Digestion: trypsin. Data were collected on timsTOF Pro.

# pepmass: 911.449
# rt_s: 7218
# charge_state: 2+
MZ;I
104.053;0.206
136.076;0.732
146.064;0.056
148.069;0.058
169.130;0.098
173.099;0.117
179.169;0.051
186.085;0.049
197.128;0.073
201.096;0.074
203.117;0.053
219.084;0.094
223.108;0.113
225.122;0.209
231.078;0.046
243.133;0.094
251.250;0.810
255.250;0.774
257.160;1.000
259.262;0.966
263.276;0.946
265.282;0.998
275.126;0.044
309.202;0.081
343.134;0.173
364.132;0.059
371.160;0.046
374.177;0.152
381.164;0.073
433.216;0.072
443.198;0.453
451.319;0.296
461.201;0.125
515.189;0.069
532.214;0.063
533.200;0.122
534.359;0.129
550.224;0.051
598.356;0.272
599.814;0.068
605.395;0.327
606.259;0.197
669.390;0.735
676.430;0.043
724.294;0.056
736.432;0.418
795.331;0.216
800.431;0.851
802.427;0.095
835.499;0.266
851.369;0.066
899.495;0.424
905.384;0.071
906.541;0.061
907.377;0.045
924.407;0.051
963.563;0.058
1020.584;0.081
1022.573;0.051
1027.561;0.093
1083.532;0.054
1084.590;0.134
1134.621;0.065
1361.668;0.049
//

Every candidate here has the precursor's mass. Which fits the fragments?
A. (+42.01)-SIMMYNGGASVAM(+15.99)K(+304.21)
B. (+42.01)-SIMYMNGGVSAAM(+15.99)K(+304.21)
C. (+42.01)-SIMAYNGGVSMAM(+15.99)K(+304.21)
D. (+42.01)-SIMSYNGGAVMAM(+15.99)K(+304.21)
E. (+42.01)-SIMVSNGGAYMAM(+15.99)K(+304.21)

D, that is, (+42.01)-SIMSYNGGAVMAM(+15.99)K(+304.21). The matched b and y ions number 5 for A, 5 for B, 6 for C, 13 for D and 6 for E.

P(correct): 99%
Peak assignments: {"451.319": "y1", "598.356": "y2", "669.390": "y3", "800.431": "y4", "899.495": "y5", "1027.561": "y7", "1084.590": "y8", "599.814": "y9++", "1361.668": "y10", "243.133": "b2", "374.177": "b3", "461.201": "b4", "795.331": "b7", "534.359": "y2-CH4SO", "605.395": "y3-CH4SO", "736.432": "y4-CH4SO", "835.499": "y5-CH4SO", "906.541": "y6-CH4SO", "963.563": "y7-CH4SO", "1020.584": "y8-CH4SO", "1134.621": "y9-CH4SO", "225.122": "b2-H2O", "443.198": "b4-H2O", "606.259": "b5-H2O", "905.384": "b9-H2O", "186.085": "int GGA", "104.053": "imm M", "136.076": "imm Y"}